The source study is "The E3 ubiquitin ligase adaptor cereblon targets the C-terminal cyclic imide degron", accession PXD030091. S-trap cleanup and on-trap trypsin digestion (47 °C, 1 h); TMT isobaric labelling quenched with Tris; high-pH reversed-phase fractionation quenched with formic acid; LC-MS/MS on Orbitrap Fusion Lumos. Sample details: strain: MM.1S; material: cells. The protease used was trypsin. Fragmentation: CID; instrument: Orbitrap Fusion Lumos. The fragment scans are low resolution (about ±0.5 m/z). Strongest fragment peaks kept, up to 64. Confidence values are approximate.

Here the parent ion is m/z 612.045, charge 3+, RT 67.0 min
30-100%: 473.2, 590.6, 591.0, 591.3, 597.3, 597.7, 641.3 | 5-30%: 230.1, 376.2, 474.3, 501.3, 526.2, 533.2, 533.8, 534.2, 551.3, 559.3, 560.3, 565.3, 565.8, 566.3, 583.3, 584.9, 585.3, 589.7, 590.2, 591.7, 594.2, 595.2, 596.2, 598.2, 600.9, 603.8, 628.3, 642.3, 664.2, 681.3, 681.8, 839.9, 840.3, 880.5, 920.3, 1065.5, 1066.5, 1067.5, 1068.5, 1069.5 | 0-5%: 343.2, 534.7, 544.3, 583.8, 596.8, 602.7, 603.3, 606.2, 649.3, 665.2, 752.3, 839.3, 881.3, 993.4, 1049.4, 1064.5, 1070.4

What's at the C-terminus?
Lysine, symbol K.

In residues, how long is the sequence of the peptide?
Peptide length = 10 residues.

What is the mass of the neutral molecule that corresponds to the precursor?
The neutral mass is 1833.113 Da, from (m/z − 1.00728) × 3.

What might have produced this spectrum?
* [TMT6plex]-K[TMT6plex]LM[Oxidation]AFQPAPK[TMT6plex] - very high

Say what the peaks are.
376.2 [y1+]; 473.2 [y2+]; 474.3 [y2+ iso1]; 526.2 [y3-H2O+]; 533.2 [b5++]; 544.3 [y3+]; 559.3 [a1+ or y8-NH3++]; 597.3 [b6++]; 641.3 [y4+]; 642.3 [y4+ iso1]; 681.3 [b8++]; 1065.5 [b5+]

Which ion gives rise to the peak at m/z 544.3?
For m/z 544.3, the assignment is y3+: the last 3 residues (APK), charge 1+.

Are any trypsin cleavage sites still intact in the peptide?
Yes; the enzyme missed 1, after K1.

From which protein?
Pyrroline-5-carboxylate reductase 2 (PYCR2, Q96C36, Homo sapiens), residues 107 to 116 (shared; other genes: 1).